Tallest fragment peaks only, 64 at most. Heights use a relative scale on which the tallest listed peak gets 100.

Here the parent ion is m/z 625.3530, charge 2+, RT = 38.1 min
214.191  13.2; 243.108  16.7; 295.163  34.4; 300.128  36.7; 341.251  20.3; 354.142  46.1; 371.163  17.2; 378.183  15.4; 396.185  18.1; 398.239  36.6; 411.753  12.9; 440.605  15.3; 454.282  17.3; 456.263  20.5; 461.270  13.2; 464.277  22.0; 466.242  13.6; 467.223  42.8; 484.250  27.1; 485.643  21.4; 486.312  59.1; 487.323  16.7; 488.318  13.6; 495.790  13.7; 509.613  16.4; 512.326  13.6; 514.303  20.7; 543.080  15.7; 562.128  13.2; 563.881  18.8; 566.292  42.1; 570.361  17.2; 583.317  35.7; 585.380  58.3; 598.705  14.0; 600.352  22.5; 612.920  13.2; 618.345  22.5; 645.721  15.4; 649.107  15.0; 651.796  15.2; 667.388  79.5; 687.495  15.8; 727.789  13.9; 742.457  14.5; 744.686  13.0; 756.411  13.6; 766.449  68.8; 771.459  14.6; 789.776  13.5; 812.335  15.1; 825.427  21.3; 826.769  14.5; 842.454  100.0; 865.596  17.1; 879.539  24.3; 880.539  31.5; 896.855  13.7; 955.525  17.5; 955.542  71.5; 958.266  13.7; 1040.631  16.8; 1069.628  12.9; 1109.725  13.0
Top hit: ANGQLVKMLLY
Match probability: 99%
Competing matches: none in contention
Molecular formula: C57H96N14O15S
Calculated mass: 1248.6900 Da
Mass error: +1.1 ppm
Share of listed intensity explained: 52%
Bond coverage: 6 of 10
Source protein: Rab GDP dissociation inhibitor alpha (Gdi1, P50396)
Organism: Mus musculus
Fragment assignments: {"y2 +LY": 295.163, "y5 +KML": 667.388, "y6 +V": 766.449, "y7 +L": 879.539, "b3 +ANG": 243.108, "b4 +Q": 371.163, "b5 +L": 484.250, "b6 +V": 583.317, "b8 +KM": 842.454, "b9 +L": 955.542, "y8-NH3²⁺": 495.790, "b4-NH3": 354.142, "b5-H2O": 466.242, "b5-NH3": 467.223, "b6-NH3": 566.292, "b8-NH3": 825.427, "internal-NGQ": 300.128, "internal-LVK": 341.251, "internal-GQLV": 398.239, "internal-KMLL": 486.312}

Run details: The sample was sourced from Mus musculus. Recorded for this sample: material: cerebellum; extract: endogenous peptide extract. Sample preparation did not include digestion with a protease. Instrument for these spectra: timsTOF HT.